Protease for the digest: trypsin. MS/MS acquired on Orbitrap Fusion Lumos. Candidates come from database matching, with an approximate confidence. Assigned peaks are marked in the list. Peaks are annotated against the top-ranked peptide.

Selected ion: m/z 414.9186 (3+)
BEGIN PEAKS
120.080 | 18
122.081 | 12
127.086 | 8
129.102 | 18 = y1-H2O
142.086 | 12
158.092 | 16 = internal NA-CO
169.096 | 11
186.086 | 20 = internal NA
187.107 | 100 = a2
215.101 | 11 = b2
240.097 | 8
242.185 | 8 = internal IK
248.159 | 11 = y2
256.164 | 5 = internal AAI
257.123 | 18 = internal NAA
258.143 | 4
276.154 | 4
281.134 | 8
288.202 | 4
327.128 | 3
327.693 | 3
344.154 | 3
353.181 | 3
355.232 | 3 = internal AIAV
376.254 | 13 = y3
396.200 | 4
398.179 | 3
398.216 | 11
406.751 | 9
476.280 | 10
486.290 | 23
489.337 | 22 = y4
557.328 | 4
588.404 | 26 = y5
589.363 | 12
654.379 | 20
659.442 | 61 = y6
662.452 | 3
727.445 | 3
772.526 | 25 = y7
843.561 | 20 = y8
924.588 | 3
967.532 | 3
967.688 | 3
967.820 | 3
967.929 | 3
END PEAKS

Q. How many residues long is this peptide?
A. It has 12 residues.

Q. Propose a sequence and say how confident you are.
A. DVNAAIAVIKTK, almost certain

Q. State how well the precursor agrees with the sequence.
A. The error is -0.3 ppm, given a calculated m/z of 414.9187.

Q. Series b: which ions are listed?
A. b2.